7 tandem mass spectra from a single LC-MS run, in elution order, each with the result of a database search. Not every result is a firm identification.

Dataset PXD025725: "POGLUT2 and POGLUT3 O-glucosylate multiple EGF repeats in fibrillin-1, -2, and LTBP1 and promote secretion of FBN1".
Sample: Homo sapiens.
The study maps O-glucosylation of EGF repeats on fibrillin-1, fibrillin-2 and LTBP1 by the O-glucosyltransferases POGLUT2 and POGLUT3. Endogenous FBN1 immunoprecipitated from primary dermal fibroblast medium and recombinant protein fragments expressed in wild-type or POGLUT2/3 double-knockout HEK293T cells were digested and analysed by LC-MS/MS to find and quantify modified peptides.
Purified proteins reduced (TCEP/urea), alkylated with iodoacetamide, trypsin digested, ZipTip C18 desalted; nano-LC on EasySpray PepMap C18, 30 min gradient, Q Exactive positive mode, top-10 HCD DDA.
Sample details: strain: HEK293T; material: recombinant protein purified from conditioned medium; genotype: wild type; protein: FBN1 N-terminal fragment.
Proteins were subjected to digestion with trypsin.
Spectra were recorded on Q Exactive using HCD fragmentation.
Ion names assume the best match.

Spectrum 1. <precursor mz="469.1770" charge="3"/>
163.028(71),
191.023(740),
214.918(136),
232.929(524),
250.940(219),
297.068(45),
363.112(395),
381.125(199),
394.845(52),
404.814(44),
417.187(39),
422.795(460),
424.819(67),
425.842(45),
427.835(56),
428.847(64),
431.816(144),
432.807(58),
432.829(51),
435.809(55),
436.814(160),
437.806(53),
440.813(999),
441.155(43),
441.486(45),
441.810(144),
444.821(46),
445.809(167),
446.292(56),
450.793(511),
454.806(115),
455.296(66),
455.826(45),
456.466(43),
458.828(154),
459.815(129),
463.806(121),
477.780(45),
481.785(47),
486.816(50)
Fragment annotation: no assignments
Top candidate: unidentified

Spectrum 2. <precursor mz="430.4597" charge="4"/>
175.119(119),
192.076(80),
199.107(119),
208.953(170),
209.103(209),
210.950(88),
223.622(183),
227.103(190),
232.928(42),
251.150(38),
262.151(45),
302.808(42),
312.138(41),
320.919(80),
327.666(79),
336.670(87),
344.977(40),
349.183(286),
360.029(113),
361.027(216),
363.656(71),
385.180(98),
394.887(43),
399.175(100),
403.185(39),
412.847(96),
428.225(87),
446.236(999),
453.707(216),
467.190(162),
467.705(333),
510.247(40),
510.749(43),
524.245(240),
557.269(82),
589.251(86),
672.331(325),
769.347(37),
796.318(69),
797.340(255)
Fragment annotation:
446.236	y4
467.705	b9++
672.331	y6
349.183	y3
797.340	b8
524.245	b10++
209.103	b2
227.103	int(PE)
223.622	y4++
199.107	int(PE-CO)
175.119	y1
399.175	b8++
336.670	y6++
428.225	y4-H2O
557.269	y5-H2O
327.666	y6-H2O++
262.151	y2
312.138	b9+++
403.185	b4
251.150	int(HL)
769.347	a8
Top candidate: AHHGEAGHHLPEPSSR
Estimated confidence: 99%
Theoretical neutral mass: 1717.8033 Da; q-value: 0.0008; Taxon: Homo sapiens; Residues the ladder does not order: A1-H2, H3-G4, E5-H8, P11-E12

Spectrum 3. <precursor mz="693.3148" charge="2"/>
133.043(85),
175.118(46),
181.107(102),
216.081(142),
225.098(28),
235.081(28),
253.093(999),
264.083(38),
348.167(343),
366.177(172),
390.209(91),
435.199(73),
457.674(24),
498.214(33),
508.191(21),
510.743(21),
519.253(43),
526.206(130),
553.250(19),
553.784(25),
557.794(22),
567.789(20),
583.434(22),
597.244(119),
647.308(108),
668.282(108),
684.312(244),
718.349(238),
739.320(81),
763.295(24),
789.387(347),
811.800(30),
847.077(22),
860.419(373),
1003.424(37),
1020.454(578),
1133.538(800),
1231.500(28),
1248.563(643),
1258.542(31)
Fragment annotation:
253.093	b2
1133.538	y10
1248.563	y11
1020.454	y9
860.419	y8
789.387	y7
348.167	b3-H2O
684.312	precursor-H2O++
718.349	y6
366.177	b3
526.206	b4
597.244	b5
668.282	b6
647.308	y5
390.209	y3
133.043	C(cam) immonium
739.320	b7
175.118	y1
519.253	y4
1003.424	y9-NH3
498.214	a4
225.098	a2
235.081	b2-H2O
508.191	b4-H2O
Top candidate: HDLC(+57.02)AAAQENTR
Estimated confidence: 99%
Theoretical neutral mass: 1384.6154 Da; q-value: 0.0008; Taxon: Homo sapiens; Residues the ladder does not order: N10-T11

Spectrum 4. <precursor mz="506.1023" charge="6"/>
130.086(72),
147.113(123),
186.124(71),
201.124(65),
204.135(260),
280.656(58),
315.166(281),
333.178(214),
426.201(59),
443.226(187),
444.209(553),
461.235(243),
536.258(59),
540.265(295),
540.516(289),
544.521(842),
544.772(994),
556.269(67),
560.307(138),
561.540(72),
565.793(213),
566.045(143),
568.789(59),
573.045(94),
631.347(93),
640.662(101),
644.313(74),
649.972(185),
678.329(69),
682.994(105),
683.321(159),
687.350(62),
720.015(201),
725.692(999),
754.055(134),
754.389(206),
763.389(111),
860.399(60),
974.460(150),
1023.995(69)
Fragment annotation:
725.692	b19+++
444.209	y4-NH3
315.166	y3-H2O
204.135	y2
461.235	y4
333.178	y3
443.226	y4-H2O
560.307	y5
147.113	y1
763.389	b20+++
631.347	y6
130.086	y1-NH3
186.124	y2-H2O
687.350	b18+++
280.656	y5++
Top candidate: KVVEINHEDLGHDHVSHLDILAVQEGK
Estimated confidence: 90%
Theoretical neutral mass: 3030.5523 Da; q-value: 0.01; Taxon: Homo sapiens; Residues the ladder does not order: K1-L18

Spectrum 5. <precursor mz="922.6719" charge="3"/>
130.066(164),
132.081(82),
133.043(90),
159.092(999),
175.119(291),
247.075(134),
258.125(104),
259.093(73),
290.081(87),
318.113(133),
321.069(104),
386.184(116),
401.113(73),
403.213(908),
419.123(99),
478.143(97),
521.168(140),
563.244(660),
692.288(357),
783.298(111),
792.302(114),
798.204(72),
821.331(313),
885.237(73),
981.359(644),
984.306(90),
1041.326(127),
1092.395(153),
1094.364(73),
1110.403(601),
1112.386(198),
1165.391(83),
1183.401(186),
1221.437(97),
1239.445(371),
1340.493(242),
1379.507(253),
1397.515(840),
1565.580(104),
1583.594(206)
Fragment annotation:
159.092	W immonium
403.213	y3
1397.515	y11
563.244	y4
981.359	y7
1110.403	y8
1239.445	y9
692.288	y5
821.331	y6
175.119	y1
1379.507	y11-H2O
1340.493	y10
1583.594	y12
1183.401	b11
1092.395	y8-H2O
247.075	b2
318.113	b3
1041.326	b9
386.184	y3-NH3
792.302	y12++
783.298	y12-H2O++
321.069	int(C(+57.02)C(+57.02))
258.125	int(AW)
1565.580	y12-H2O
419.123	int(EEC(+57.02))
478.143	b4
1221.437	y9-H2O
984.306	b8
133.043	C(cam) immonium
290.081	int(EC(+57.02))
1165.391	b11-H2O
401.113	int(EEC(+57.02)-H2O)
1094.364	b10-H2O
259.093	int(EE)
885.237	b7
798.204	b6
Top candidate: MDAC(+57.02)C(+57.02)C(+57.02)SVGAAWGTEEC(+57.02)EEC(+57.02)PMR
Estimated confidence: 99%
Theoretical neutral mass: 2764.9777 Da; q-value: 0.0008; Taxon: Homo sapiens; Residues the ladder does not order: M1-D2, P21-M22

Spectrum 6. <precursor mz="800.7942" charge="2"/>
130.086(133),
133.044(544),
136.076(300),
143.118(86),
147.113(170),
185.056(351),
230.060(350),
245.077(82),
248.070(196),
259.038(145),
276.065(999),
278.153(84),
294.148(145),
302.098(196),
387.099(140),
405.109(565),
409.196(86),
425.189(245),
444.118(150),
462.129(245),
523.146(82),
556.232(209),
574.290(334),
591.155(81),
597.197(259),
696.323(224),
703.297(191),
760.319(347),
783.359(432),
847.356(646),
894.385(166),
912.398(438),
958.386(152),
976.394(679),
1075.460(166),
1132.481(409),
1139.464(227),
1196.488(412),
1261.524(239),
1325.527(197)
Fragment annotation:
276.065	b2
976.394	y8
847.356	y7
405.109	b3
133.044	a1
912.398	y8-CH4SO
783.359	y7-CH4SO
1196.488	y10
1132.481	y10-CH4SO
760.319	y6
136.076	Y immonium
462.129	b4
425.189	y3
1261.524	y11-CH4SO
1139.464	y9
696.323	y6-CH4SO
556.232	y4
1325.527	y11
302.098	int(DEG)
248.070	a2
703.297	y5
147.113	y1
1075.460	y9-CH4SO
958.386	y8-H2O
444.118	b4-H2O
294.148	y2
387.099	b3-H2O
130.086	y1-NH3
245.077	int(DE)
Top candidate: C(+57.02)DEGYESGFMMM(+15.99)K
Estimated confidence: 35%
Alternative assignments: C(+57.02)DEGYESGFMM(+15.99)MK (confidence 35%); C(+57.02)DEGYESGFM(+15.99)MMK (confidence 25%)
Taxon: Homo sapiens

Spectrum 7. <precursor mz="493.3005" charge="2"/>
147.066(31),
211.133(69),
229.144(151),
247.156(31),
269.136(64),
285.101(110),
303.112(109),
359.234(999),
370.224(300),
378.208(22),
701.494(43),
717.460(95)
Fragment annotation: no assignments
Top candidate: no reliable match